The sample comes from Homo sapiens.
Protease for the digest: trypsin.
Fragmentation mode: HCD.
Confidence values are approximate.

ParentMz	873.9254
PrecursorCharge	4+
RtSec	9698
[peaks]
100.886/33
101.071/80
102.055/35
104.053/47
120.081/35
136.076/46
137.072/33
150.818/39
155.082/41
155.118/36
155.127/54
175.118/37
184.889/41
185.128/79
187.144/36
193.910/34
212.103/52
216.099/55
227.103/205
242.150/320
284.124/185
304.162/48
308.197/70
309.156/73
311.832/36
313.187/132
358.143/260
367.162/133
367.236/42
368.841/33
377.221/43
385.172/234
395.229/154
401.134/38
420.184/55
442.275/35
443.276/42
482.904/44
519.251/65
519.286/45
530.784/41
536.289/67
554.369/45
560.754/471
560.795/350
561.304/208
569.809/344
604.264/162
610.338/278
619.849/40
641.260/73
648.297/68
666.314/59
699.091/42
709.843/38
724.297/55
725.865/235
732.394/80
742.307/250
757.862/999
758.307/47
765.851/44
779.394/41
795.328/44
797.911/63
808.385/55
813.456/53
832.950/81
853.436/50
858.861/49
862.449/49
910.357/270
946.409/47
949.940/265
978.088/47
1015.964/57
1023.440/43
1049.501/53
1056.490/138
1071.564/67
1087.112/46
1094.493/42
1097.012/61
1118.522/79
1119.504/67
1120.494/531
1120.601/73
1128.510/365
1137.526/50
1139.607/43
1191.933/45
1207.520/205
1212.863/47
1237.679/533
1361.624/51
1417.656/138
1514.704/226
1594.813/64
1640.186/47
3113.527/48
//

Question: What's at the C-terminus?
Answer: Arginine, i.e. R.

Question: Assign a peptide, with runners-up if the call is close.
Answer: LQALKEEPQTVPEMPGETPPLSPIDM[Oxidation]ESQER 99%

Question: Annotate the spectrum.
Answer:
757.862  y13++
1237.679  b11+
1120.494  y9+
560.754  y9++
1128.510  y20++
560.795  b10-H2O++
569.809  b10++
242.150  b2+
610.338  b11-H2O++
910.357  y7+
949.940  y17++
358.143  internal PEM
725.865  y13-CH4SO++
385.172  internal PGET
1514.704  y13+
227.103  internal EP
1207.520  y10+
284.124  internal PGE
604.264  y10++
395.229  internal PPLS
1417.656  y12+
1056.490  y9-CH4SO+
313.187  b3+
101.071  imm. Q
732.394  b13++
185.128  internal AL
1120.601  b10-H2O+
641.260  internal PEMPGE
308.197  internal PPL
648.297  y5+
1119.504  y20-H2O++
519.251  y4+
1594.813  b14+
797.911  b14++
216.099  internal SQ
808.385  y14++
304.162  y2+
104.053  imm. M
519.286  b9++
554.369  b5+
795.328  y6+
1023.440  y8+
155.082  internal PG
175.118  y1+
102.055  imm. E

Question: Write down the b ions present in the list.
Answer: b2, b3, b5, b9, b10, b11, b13 and b14.

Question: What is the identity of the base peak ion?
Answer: Peak at m/z 757.862, assigned y13++: the last 13 residues (PPLSPIDMESQER), charge 2+.

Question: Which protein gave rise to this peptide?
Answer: Transcription factor Jun (JUN, P05412), residues 222 to 252.